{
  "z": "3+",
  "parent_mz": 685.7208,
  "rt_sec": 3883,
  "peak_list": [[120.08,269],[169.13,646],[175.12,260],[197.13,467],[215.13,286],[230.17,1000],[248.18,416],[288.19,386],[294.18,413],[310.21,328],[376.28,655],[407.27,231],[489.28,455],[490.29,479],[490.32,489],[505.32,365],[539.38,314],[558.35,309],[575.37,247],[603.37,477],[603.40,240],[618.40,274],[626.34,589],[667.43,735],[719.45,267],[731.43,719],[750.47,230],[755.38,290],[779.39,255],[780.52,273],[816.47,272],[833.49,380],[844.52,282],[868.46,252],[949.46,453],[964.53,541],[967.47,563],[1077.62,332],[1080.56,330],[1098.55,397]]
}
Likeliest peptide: (+229.16)-M(+15.99)LIQILTELEHSGIGR 0.99
Modifications: a TMT 6/10/11-plex tag on the N-terminus and oxidation on M1
Monoisotopic mass: 2054.1397 Da
Precursor mass error: +0.4 ppm
Intensity explained: 42%
Bonds covered: 10 of 15
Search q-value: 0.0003
Protein: Serine/threonine-protein kinase mTOR (Mtor, P42346)
Organism: Rattus norvegicus
Order not shown by the fragments: M1-L2, T7-E8, S12-G15
Matched peaks: 175.12 y1, 230.17 whole tag, 489.28 y5, 490.29 b2, 539.38 b3-CH4SO, 575.37 a3, 603.37 b3, 626.34 y6, 667.43 b4-CH4SO, 731.43 b4, 755.38 y7, 780.52 b5-CH4SO, 844.52 b5, 868.46 y8, 1098.55 y10
Probable co-eluting peptide: (+229.16)-WFTDTSIILFLNK(+229.16)/3 at m/z 686.07, with 376.28 y1, 490.32 y2, 603.40 y3, 750.47 y4, 779.39 b4, 967.47 b6, 1080.56 b7

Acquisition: The analysed material came from Rattus norvegicus. Proteins were proteolysed with trypsin. The instrument in this experiment was Orbitrap Fusion; ions were fragmented by HCD.